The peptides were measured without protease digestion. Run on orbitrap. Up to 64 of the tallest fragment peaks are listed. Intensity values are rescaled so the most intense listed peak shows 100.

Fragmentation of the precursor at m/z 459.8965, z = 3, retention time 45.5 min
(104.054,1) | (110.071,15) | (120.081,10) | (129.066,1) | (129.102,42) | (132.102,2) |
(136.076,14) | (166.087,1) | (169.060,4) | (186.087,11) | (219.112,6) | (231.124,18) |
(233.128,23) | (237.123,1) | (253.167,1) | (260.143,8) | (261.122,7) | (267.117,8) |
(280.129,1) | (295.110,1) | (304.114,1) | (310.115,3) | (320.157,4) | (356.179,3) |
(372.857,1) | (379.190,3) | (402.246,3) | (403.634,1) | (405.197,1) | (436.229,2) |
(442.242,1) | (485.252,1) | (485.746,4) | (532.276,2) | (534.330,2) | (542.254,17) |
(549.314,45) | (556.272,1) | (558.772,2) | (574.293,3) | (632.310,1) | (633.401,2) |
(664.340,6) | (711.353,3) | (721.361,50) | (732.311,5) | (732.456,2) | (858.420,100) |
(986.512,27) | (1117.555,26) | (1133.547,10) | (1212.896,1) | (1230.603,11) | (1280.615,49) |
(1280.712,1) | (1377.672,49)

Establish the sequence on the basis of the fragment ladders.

For the precursor at m/z 459.8965 in charge state 3+, the neutral mass is 1376.668 Da.

With water plus a proton (19.018) as the starting point, the y ladder from the C-terminus reads:
y1 166.087: +147.069 = F
y2 280.129: +114.042 = N
y3 436.229: +156.100 = R
y4 549.314: +113.085 = L/I
y5 664.340: +115.026 = D
y6 721.361: +57.021 = G
y7 858.420: +137.059 = H
y8 986.512: +128.092 = K
y9 1117.555: +131.043 = M
y10 1280.615: +163.060 = Y
What remains between the final y ion and the whole peptide (MH+)? 97.06 = P

The match is PYMKHGDLRNF (calculated mass 1376.666 Da). These steps cannot tell L from I.

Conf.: firm
Ions assigned: 104.054 (immonium M); 110.071 (immonium H); 120.081 (immonium F); 136.076 (immonium Y); 166.087 (y1); 233.128 (a2); 260.143 (internal MK); 261.122 (b2); 267.117 (internal YM-CO); 280.129 (y2); 295.110 (internal YM); 310.115 (internal HGD); 320.157 (b5-H2O++); 436.229 (y3); 442.242 (internal GDLR); 485.252 (y8-NH3++); 549.314 (y4); 664.340 (y5); 721.361 (y6); 858.420 (y7); 986.512 (y8); 1117.555 (y9); 1280.615 (y10); 1377.672 (p)